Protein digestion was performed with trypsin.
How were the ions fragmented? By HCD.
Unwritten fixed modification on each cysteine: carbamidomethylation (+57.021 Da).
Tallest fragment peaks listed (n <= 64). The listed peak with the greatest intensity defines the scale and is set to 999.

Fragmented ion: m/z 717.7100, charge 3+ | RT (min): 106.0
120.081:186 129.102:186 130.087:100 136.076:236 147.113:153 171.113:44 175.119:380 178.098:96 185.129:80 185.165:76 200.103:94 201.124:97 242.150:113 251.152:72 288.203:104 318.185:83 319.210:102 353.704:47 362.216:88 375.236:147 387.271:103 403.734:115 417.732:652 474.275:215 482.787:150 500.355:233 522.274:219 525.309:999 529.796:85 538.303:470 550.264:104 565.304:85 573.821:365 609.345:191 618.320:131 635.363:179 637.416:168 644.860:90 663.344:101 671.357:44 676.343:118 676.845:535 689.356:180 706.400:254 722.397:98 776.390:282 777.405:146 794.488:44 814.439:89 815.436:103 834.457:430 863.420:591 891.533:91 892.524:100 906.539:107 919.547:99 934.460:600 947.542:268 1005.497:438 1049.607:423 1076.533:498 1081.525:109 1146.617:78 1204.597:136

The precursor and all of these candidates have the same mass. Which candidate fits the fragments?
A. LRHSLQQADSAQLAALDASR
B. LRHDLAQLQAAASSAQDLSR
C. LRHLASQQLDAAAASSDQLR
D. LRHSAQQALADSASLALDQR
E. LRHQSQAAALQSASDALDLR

B = LRHDLAQLQAAASSAQDLSR. Counting the matched b and y ions gives 1 for A, 24 for B, 5 for C, 1 for D and 2 for E.

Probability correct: 0.99
Annotation: 175.119: y1; 185.129: internal LA; 200.103: internal AQ; 201.124: internal LS; 242.150: internal QL; 318.185: b5^2; 353.704: b6^2; 375.236: y3; 417.732: b7^2; 474.275: b8^2; 522.274: b4; 529.796: b9-NH3^2; 538.303: b9^2; 565.304: b10-NH3^2; 573.821: b10^2; 609.345: b11^2; 618.320: y5; 635.363: b5; 644.860: b12^2; 689.356: y6; 706.400: b6; 776.390: y7; 815.436: y16^2; 834.457: b7; 863.420: y8; 919.547: a8; 934.460: y9; 947.542: b8; 1005.497: y10; 1076.533: y11; 1204.597: y12